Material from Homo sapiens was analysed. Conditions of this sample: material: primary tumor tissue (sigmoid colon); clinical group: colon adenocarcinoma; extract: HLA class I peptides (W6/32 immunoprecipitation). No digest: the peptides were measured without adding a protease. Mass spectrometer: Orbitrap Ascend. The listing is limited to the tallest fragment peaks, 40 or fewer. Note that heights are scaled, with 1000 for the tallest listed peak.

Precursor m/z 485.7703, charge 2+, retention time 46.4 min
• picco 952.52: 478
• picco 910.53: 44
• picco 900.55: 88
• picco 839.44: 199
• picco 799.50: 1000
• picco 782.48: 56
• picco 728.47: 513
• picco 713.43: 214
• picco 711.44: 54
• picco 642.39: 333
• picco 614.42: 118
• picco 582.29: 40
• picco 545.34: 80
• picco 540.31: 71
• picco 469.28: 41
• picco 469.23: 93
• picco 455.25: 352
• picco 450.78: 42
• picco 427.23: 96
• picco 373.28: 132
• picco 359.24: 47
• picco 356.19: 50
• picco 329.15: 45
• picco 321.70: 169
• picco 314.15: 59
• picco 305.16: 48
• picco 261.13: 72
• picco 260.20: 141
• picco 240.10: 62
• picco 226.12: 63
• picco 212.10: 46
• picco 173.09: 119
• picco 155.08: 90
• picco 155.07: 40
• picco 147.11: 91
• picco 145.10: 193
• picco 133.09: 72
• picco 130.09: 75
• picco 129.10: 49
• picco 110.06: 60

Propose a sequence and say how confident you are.
QEAPSVARI
Est. probability: 99%

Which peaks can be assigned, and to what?
* 240.10 = b2-H2O
* 321.70 = y6^2
* 329.15 = b3
* 359.24 = y3
* 545.34 = y5
* 642.39 = y6
* 713.43 = y7
* 839.44 = b8

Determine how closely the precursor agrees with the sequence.
The theoretical value, m/z 485.7694, yields a relative error of +1.8 ppm.